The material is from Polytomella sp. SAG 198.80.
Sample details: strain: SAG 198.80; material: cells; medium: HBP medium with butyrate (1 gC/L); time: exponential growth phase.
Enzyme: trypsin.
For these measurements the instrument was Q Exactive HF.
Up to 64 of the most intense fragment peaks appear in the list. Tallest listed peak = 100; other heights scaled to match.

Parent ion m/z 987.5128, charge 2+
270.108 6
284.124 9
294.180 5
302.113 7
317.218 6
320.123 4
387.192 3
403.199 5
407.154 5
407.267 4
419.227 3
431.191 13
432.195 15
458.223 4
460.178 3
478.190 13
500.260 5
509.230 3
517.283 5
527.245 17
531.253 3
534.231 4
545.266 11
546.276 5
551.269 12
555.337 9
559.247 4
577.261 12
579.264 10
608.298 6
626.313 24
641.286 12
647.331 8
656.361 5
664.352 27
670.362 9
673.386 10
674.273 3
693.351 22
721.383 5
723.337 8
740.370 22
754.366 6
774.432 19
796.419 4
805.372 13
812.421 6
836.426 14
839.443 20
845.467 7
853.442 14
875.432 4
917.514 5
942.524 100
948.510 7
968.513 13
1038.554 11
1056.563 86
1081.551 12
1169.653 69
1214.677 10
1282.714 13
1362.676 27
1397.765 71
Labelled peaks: [(317.218, "y3+ +LGK"), (673.386, "y6+ +QEV"), (774.432, "y7+ +T"), (845.467, "y8+ +A"), (942.524, "y9+ +P"), (1056.563, "y10+ +N"), (1169.653, "y11+ +I"), (1282.714, "y12+ +I"), (1397.765, "y13+ +D"), (478.190, "b4+"), (577.261, "b5+ +V"), (805.372, "b7+ +DI"), (656.361, "y6-NH3+"), (1038.554, "y10-H2O+"), (270.108, "b3-H2O+"), (460.178, "b4-H2O+"), (559.247, "b5-H2O+"), (674.273, "b6-H2O+"), (302.113, "internal EW(+3.99)-H2O"), (320.123, "internal EW(+3.99)"), (407.154, "internal SEW(+3.99)"), (458.223, "internal TQEV"), (527.245, "internal PATQE"), (626.313, "internal PATQEV")]
Hits: {"ASEW(+3.99)VDIINPATQEVLGK": "90%"}
Theoretical neutral mass: 1973.0106 Da
Error: +0.2 ppm
Source protein: methylmalonate-semialdehyde dehydrogenase (CoA acylating) (PPAR00522_LOCUS416, A0A7S0UIT6)
Measured neutral mass: 1973.011 Da
Residues whose order the peaks leave open: A1-W4, Q13-V15, L16-K18